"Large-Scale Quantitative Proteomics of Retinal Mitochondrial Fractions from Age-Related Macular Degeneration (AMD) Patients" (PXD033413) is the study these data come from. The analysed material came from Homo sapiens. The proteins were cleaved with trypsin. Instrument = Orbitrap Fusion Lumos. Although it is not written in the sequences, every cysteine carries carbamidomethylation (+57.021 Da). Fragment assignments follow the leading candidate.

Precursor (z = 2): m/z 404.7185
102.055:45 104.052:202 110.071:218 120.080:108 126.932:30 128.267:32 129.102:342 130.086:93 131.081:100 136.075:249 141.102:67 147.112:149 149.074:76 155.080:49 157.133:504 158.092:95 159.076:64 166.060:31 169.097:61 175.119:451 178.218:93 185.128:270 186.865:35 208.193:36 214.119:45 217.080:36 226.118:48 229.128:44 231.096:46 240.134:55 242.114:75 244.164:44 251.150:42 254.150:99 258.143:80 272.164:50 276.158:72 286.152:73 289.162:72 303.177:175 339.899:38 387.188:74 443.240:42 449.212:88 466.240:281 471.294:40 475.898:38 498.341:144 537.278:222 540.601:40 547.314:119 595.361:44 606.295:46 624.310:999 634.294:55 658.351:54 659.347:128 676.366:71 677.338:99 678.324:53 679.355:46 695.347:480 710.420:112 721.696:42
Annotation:
| m/z | ion |
|---|---|
| 131.081 | int(AS-CO) |
| 136.075 | immonium Y |
| 157.133 | a2 |
| 158.092 | y1-NH3 |
| 159.076 | int(AS) |
| 175.119 | y1 |
| 185.128 | b2 |
| 229.128 | y2-NH3 |
| 244.164 | a3 |
| 254.150 | b3-H2O |
| 272.164 | b3 |
| 286.152 | y3-NH3 |
| 303.177 | y3 |
| 449.212 | y4-NH3 |
| 466.240 | y4 |
| 537.278 | y5 |
| 606.295 | y6-H2O |
| 624.310 | y6 |
| 677.338 | y7-H2O |
| 678.324 | y7-NH3 |
| 695.347 | y7 |
Interpretation: LASAYGAR
Reliability: 99%
Mods: none
Molecular formula: C35H57N11O11
Calculated monoisotopic mass: 807.4239 Da
Matched intensity: 57%
Bond coverage: 6 of 7
Organism: Homo sapiens
Neutral mass: 807.422 Da
Residues whose order the peaks leave open: G6-A7